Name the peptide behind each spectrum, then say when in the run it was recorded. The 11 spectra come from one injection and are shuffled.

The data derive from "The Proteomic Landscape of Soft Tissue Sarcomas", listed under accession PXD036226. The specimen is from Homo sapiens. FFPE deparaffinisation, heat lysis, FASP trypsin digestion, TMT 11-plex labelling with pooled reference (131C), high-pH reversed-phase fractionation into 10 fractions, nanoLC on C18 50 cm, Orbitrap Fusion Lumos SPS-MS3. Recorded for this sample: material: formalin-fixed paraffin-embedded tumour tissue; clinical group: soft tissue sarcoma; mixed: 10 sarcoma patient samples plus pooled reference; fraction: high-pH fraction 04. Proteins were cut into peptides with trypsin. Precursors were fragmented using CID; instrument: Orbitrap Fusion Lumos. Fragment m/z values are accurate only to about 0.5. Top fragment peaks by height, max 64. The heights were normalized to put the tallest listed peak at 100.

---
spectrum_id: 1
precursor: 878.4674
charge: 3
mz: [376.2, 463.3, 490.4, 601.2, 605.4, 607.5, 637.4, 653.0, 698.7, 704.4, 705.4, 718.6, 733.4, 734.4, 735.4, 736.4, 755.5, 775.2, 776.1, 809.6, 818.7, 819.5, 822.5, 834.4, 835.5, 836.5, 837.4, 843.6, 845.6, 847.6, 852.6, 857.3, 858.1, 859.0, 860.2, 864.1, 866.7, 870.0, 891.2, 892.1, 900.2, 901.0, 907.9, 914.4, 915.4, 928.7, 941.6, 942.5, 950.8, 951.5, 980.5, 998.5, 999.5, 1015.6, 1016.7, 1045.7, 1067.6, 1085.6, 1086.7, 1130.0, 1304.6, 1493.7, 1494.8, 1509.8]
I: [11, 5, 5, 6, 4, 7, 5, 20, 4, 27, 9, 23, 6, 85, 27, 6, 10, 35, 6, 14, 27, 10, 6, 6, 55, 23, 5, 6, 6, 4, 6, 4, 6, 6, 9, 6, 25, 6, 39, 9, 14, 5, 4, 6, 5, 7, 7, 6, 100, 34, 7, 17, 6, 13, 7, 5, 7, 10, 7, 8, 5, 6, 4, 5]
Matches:
  [TMT6plex]-FIDVPTLC[Carbamidomethyl]EMLSYTPSSSK[TMT6plex] 0.99
Ions assigned:
376.2,y(1)
463.3,y(2)
490.4,b(2)
605.4,b(3)
637.4,y(4)
653.0,b(9)²⁺
704.4,b(4)
705.4,b(4) isotope
718.6,b(10)²⁺
734.4,y(5)
735.4,y(5) isotope
775.2,b(11)²⁺
809.6,b(12)-H2O²⁺ or y(12)²⁺
818.7,b(12)²⁺
835.5,y(6)
836.5,y(6) isotope
866.7,y(13)²⁺
891.2,b(13)-H2O²⁺
900.2,b(13)²⁺
907.9,y(14)-H2O²⁺
941.6,b(14)-H2O²⁺
950.8,b(14)²⁺
980.5,y(7)-H2O
998.5,y(7)
999.5,y(7) isotope
1015.6,b(7)
1016.7,b(7) isotope
1067.6,y(8)-H2O
1085.6,y(8)
1086.7,y(8) isotope
1304.6,b(9)
Retention time: 118.7 min

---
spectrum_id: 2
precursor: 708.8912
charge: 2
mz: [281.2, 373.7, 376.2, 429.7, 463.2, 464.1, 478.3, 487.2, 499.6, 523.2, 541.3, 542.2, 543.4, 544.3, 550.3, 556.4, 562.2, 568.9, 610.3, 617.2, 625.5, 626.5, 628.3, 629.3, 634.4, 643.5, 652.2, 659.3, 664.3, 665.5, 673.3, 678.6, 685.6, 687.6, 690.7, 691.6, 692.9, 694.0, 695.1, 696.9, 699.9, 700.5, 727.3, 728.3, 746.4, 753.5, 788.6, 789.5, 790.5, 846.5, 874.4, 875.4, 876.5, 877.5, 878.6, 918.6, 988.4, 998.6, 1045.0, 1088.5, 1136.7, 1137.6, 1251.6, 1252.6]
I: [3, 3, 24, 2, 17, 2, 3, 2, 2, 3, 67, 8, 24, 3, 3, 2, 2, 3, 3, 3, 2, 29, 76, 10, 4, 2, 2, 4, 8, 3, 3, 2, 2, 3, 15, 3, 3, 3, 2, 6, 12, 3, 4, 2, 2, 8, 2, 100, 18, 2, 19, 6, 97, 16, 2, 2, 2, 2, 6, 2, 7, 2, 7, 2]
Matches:
  [TMT6plex]-VTIFVSPYDF 0.99
Ions assigned:
281.2,y(2)
523.2,y(4)-H2O
541.3,y(4)
542.2,y(4) isotope
543.4,b(3)
544.3,b(3) isotope
610.3,y(5)-H2O
628.3,y(5)
629.3,y(5) isotope
699.9,parent-H2O²⁺
727.3,y(6)
728.3,y(6) isotope
789.5,b(5)
790.5,b(5) isotope
874.4,y(7)
875.4,y(7) isotope
876.5,b(6)
877.5,b(6) isotope
1136.7,b(8)
1137.6,b(8) isotope
1251.6,b(9)
1252.6,b(9) isotope
Retention time: 122.8 min

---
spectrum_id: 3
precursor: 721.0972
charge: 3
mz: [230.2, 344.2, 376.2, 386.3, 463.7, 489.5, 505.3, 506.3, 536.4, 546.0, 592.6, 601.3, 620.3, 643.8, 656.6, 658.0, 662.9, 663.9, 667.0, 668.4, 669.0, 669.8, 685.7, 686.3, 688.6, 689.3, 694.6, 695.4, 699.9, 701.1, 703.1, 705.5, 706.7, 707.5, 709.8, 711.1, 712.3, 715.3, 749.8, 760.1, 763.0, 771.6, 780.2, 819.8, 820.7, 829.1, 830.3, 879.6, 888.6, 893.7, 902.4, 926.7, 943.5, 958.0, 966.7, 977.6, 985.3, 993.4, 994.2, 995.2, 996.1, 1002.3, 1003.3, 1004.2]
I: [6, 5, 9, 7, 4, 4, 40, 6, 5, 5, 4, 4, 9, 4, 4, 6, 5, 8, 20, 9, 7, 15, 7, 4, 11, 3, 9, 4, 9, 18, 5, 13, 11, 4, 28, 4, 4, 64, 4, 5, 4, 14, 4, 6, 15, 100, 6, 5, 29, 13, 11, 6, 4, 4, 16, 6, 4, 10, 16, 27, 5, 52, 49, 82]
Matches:
  [TMT6plex]-RGSIGENQIK[TMT6plex]DEK[TMT6plex] 0.99
Ions assigned:
376.2,y(1)
386.3,b(1)
505.3,y(2)
506.3,y(2) isotope
536.4,b(8)²⁺
620.3,y(3)
667.0,y(7)²⁺
715.3,parent-H2O³⁺
760.1,y(9)²⁺
771.6,b(10)²⁺
829.1,b(11)²⁺
888.6,y(12)²⁺
893.7,b(12)²⁺
943.5,b(7)
977.6,y(4)
Retention time: 36.5 min

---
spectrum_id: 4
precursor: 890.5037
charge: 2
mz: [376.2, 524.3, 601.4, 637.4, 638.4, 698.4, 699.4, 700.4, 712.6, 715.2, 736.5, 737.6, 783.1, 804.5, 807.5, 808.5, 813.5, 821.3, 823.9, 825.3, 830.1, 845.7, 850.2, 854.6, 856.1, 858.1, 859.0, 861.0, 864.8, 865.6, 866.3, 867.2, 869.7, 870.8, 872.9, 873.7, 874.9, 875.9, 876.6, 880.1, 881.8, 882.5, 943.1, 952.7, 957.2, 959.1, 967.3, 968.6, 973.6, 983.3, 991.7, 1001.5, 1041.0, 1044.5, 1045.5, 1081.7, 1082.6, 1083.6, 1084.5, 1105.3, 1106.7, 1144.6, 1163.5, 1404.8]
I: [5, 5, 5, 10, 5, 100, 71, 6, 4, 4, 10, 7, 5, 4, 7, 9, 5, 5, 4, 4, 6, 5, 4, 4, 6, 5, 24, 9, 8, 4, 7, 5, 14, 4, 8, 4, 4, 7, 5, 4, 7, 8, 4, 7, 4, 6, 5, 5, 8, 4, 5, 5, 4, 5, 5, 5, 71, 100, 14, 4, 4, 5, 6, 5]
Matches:
  [TMT6plex]-FFIVAC[Carbamidomethyl]DPPQK[TMT6plex] 0.99
Ions assigned:
376.2,y(1)
524.3,b(2)
601.4,y(3)
637.4,b(3)
638.4,b(3) isotope
698.4,y(4)
736.5,b(4)
807.5,b(5)
813.5,y(5)
882.5,parent-NH3²⁺
973.6,y(6)
1044.5,y(7)
1082.6,b(7)
1404.8,b(10)
Retention time: 83.8 min

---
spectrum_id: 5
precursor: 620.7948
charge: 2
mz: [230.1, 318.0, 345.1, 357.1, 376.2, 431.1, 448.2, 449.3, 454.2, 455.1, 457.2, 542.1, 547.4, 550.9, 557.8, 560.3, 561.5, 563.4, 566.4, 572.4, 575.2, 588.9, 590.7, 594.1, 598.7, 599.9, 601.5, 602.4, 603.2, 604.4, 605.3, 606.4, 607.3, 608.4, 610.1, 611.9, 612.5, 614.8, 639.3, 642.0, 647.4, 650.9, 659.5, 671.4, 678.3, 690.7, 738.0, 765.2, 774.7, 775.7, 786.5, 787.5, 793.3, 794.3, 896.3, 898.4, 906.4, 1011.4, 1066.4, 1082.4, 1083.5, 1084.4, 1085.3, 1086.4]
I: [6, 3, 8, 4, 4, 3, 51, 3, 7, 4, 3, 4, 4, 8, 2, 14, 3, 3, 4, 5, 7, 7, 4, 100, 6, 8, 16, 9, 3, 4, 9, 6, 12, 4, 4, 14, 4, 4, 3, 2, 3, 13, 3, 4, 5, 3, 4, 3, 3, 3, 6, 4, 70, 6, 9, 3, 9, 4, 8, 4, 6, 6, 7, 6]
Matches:
  [TMT6plex]-DMAMDLC[Carbamidomethyl]R 0.99
Ions assigned:
345.1,b(1)
448.2,y(3) or a(2)
611.9,parent-H2O²⁺
678.3,b(4)
765.2,y(6)
793.3,b(5)
794.3,b(5) isotope
896.3,y(7)
906.4,b(6)
1066.4,b(7)
Retention time: 53.9 min

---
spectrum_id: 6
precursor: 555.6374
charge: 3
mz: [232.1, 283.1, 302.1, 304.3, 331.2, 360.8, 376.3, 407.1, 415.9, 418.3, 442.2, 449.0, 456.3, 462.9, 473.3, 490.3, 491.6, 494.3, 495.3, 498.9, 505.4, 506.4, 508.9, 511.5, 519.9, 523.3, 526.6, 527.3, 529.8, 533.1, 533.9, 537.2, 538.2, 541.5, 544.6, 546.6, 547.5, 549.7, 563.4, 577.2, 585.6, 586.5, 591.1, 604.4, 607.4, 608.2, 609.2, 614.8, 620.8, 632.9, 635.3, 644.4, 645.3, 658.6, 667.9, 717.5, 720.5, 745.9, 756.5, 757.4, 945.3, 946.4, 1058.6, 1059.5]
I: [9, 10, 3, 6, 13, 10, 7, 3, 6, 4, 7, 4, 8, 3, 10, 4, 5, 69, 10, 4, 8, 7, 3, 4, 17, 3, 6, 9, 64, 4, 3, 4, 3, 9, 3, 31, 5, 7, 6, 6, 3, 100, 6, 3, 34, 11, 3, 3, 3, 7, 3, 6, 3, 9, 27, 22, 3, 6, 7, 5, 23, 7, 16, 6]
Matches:
  [TMT6plex]-EGLDWDLIYVGR 0.99
Ions assigned:
232.1,y(2)
331.2,y(3)
360.8,y(6)²⁺
418.3,y(7)²⁺
473.3,b(6)²⁺
494.3,y(4)
495.3,y(4) isotope
529.8,b(7)²⁺
586.5,b(8)²⁺
607.4,y(5)
608.2,y(5) isotope
644.4,b(4)
645.3,b(4) isotope
667.9,b(9)²⁺
717.5,b(10)²⁺
720.5,y(6)
745.9,b(11)²⁺
945.3,b(6)
946.4,b(6) isotope
1058.6,b(7)
1059.5,b(7) isotope
Retention time: 98.9 min

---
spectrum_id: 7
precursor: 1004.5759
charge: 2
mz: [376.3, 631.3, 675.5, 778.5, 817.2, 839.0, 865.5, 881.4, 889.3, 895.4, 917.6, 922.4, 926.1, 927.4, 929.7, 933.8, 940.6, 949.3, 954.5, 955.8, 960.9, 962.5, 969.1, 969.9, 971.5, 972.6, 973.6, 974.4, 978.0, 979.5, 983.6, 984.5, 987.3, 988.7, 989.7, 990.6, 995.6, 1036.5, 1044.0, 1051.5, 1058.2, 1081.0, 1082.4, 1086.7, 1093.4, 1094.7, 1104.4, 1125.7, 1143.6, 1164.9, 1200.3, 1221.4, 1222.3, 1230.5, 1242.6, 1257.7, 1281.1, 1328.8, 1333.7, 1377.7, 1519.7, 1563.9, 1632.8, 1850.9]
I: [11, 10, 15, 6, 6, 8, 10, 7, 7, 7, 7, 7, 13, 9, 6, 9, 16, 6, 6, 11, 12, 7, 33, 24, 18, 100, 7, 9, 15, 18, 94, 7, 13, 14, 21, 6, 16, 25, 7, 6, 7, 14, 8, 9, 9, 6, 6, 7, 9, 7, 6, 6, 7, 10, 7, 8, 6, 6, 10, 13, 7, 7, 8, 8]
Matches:
  [TMT6plex]-SQSVFSGNPSIWLK[TMT6plex] 0.99
Ions assigned:
376.3,y(1)
631.3,b(4)
675.5,y(3)
778.5,b(5)
865.5,b(6)
922.4,b(7)
954.5,y(6)-H2O
972.6,y(6)
973.6,y(6) isotope
995.6,parent-H2O²⁺
1036.5,b(8)
1086.7,y(7)
1125.7,y(8)-H2O
1143.6,y(8)
1333.7,b(11)
1377.7,y(10)
1519.7,b(12)
1563.9,y(12)
1632.8,b(13)
Retention time: 87.9 min

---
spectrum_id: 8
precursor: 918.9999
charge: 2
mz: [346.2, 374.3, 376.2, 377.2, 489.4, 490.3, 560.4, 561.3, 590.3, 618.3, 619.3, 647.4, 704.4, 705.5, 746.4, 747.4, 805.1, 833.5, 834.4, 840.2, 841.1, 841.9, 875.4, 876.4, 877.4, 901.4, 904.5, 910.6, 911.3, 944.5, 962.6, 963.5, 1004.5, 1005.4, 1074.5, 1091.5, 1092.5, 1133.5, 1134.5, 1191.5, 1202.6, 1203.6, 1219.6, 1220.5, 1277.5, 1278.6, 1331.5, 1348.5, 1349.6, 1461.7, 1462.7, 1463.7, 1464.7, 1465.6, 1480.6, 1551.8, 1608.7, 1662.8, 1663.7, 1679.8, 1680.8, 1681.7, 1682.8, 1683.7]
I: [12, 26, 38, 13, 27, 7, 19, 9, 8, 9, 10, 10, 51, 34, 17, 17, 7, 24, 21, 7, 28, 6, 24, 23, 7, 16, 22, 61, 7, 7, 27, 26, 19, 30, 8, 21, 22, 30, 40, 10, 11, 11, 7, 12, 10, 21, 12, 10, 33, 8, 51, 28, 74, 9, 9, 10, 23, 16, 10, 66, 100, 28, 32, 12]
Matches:
  [TMT6plex]-GSPFQEEEGSALK[TMT6plex] 0.99
Ions assigned:
346.2,a(2)
374.3,b(2)
376.2,y(1)
377.2,y(1) isotope
489.4,y(2)
490.3,y(2) isotope
560.4,y(3)
561.3,y(3) isotope
590.3,a(4)
618.3,b(4)
647.4,y(4)
704.4,y(5)
746.4,b(5)
833.5,y(6)
875.4,b(6)
944.5,y(7)-H2O
962.6,y(7)
1004.5,b(7)
1074.5,y(8)-NH3
1091.5,y(8)
1133.5,b(8)
1202.6,y(9)-NH3
1219.6,y(9)
1277.5,b(10)
1331.5,b(11)-NH3
1348.5,b(11)
1461.7,b(12)
Retention time: 59.1 min

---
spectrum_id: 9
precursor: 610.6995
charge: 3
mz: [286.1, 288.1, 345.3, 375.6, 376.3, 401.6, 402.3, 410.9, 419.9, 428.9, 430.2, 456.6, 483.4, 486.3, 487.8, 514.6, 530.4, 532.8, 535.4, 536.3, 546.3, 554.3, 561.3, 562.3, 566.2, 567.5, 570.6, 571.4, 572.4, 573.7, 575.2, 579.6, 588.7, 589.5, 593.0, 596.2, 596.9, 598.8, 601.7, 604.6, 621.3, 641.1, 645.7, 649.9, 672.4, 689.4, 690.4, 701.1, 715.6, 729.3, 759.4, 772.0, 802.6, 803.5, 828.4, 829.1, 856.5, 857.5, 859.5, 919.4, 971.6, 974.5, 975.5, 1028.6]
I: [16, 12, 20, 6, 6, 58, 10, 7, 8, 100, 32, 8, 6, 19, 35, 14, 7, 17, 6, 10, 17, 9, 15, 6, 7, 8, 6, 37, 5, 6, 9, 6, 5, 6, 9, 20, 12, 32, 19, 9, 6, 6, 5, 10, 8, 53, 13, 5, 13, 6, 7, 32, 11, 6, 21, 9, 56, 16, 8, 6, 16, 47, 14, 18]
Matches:
  [TMT6plex]-FALQLGDPSTGLLIR 0.99
Ions assigned:
288.1,y(2)
419.9,y(8)-H2O²⁺
428.9,y(8)²⁺
430.2,b(2)-H2O or b(6)²⁺
486.3,y(9)²⁺
487.8,b(7)²⁺
536.3,b(8)²⁺
561.3,b(3)
571.4,y(5)
572.4,y(5) isotope
621.3,b(10)-H2O²⁺
649.9,b(11)-H2O²⁺
689.4,b(4)
690.4,b(4) isotope
715.6,b(12)²⁺
759.4,y(7)
772.0,b(13)²⁺
802.6,b(5)
803.5,b(5) isotope
828.4,b(14)²⁺
856.5,y(8)
857.5,y(8) isotope
859.5,b(6)
971.6,y(9)
974.5,b(7)
975.5,b(7) isotope
1028.6,y(10)
Retention time: 104.1 min

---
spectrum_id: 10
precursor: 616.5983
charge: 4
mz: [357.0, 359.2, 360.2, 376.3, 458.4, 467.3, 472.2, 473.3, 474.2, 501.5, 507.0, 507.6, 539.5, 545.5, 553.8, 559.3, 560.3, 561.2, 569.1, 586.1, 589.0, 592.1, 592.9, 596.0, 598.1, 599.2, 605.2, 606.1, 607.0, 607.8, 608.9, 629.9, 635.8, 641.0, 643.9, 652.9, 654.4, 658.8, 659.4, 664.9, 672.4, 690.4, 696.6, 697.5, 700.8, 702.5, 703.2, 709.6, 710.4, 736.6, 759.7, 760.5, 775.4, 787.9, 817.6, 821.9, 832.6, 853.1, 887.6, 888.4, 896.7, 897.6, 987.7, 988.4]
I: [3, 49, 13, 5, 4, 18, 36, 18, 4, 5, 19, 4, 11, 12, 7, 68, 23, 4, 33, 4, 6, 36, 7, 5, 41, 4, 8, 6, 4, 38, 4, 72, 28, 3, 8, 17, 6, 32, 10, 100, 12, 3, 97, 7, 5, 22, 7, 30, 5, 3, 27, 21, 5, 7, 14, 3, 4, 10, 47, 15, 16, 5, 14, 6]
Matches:
  [TMT6plex]-QK[TMT6plex]EFDPTITDASLSLPSR 0.99
Ions assigned:
359.2,y(3)
360.2,y(3) isotope
472.2,y(4)
559.3,y(5)
560.3,y(5) isotope
652.9,b(7)²⁺
654.4,y(6)-H2O
672.4,y(6)
709.6,b(8)²⁺
759.7,y(7) or b(9)²⁺
817.6,b(10)²⁺
853.1,b(11)²⁺
887.6,b(12)-H2O²⁺
896.7,b(12)²⁺
987.7,b(14)-H2O²⁺
Retention time: 73.5 min

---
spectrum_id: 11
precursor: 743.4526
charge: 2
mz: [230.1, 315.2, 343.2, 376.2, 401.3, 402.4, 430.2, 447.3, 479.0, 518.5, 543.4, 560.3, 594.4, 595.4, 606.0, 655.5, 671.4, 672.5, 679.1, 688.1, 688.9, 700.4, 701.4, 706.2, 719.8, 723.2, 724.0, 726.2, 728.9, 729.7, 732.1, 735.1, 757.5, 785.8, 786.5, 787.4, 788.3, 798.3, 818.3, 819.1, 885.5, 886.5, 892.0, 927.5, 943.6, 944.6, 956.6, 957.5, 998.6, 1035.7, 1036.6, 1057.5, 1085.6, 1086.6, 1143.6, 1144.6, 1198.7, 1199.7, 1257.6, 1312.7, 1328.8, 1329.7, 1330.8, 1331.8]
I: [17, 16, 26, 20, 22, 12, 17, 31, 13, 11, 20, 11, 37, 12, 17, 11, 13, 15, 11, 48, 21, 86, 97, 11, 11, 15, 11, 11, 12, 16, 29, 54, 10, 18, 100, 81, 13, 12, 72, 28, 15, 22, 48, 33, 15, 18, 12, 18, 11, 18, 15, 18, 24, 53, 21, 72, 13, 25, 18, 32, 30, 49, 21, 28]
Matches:
  [TMT6plex]-LSLQDVAELIR 0.99
Ions assigned:
315.2,a(1)
343.2,b(1)
401.3,y(3)
430.2,b(2)
543.4,b(3)
671.4,b(4)
700.4,y(6)
786.5,b(5)
885.5,b(6)
943.6,y(8)
956.6,b(7)
1057.5,a(8)
1085.6,b(8)
1143.6,y(10)
1198.7,b(9)
Retention time: 104.5 min